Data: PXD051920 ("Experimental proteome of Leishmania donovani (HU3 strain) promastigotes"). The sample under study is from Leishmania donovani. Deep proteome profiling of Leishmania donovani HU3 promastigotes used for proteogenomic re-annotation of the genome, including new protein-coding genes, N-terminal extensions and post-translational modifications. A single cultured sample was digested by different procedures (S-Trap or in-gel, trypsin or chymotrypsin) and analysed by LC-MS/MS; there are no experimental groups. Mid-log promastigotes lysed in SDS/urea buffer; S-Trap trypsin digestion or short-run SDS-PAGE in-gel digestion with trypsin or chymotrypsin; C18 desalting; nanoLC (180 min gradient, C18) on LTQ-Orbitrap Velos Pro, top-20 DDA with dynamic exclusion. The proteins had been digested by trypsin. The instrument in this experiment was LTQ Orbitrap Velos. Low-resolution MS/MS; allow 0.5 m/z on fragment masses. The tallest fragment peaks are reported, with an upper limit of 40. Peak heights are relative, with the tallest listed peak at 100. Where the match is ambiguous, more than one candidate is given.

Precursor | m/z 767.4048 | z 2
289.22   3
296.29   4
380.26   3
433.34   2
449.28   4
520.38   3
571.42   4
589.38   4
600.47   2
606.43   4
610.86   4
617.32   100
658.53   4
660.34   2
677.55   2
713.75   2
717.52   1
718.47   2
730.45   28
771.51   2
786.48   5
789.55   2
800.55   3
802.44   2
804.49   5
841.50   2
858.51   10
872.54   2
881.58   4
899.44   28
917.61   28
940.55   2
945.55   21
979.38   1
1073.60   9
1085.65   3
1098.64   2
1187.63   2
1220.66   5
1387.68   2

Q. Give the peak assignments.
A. 289.22 is y2 +NR, 449.28 is y3 +C[Carbamidomethyl], 520.38 is y4 +A, 617.32 is y5 +P, 730.45 is y6 +L, 858.51 is y7 +Q, 945.55 is y8 +S, 1073.60 is y9 +Q, 1220.66 is y10 +F, 610.86 is y10(2+), 589.38 is b5, 804.49 is b7 +SQ, 917.61 is b8 +L, 1085.65 is b10 +PA, 841.50 is y7-NH3, 296.29 is b3-H2O, 571.42 is b5-H2O, 786.48 is b7-H2O, 899.44 is b8-H2O, 433.34 is a4

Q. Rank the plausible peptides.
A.
  VTIFQSQLPAC[Carbamidomethyl]NR	99%

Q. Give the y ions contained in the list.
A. y2, y3, y4, y5, y6, y7, y8, y9 and y10.

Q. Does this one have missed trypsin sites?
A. Missed cleavages: none.

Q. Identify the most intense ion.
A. The ion y5 gives the peak at m/z 617.32; it corresponds to the last 5 residues (PACNR), charge 1+.

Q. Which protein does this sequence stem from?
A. Fructose-bisphosphate aldolase (C7DTJ5), residues 4 to 16 (not unique: other genes encoding it, 3).